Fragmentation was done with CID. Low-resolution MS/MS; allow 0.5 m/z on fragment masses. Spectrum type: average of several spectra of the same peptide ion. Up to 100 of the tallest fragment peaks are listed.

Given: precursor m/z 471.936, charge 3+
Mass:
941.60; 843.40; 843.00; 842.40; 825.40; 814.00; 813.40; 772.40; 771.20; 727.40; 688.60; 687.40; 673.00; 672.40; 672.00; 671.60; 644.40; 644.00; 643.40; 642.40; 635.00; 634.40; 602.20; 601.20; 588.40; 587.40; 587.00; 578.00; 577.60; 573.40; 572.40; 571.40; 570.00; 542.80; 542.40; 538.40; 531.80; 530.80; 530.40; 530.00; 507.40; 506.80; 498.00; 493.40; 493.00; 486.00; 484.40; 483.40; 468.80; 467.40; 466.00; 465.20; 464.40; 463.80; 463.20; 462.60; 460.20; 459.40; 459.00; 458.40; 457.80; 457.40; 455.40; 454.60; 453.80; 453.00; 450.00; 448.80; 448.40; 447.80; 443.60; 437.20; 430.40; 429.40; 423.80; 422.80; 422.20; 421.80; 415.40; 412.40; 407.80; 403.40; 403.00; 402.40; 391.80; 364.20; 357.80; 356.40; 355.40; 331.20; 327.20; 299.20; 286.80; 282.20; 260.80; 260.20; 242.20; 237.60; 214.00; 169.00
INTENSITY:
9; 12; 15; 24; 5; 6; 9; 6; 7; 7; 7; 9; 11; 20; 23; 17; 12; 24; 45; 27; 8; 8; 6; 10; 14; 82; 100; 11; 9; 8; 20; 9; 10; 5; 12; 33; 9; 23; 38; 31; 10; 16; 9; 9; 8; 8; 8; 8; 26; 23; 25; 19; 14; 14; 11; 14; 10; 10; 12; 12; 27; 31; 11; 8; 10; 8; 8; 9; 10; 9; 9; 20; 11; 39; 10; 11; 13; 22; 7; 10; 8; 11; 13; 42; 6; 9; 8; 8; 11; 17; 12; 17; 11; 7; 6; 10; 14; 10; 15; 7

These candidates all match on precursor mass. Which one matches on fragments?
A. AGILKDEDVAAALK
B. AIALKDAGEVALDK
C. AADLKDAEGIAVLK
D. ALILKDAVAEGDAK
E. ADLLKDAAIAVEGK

A. For the b and y ions, the match counts are 25 for A, 4 for B, 9 for C, 5 for D and 6 for E.

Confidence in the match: 99%
Fragment ions:
- y2, 260.20
- y3, 331.20
- b4 or b7-18^2, 355.40
- b7^2, 364.20
- y11^3, 391.80
- y4, 402.40
- b8^2, 421.80
- y12^3, 429.40
- y9-18^2, 457.40
- b5, 483.40
- b10^2, 506.80
- y10^2, 530.40
- b11^2, 542.40
- y6, 572.40
- y6+i, 573.40
- b12^2 or y11-18^2, 578.00
- y11^2, 587.00
- b13^2 or y12-18^2, 634.40
- y12^2, 643.40
- y13^2, 672.00
- y7, 687.40
- b7, 727.40
- b8-17, 825.40
- b8, 842.40
- b9, 941.60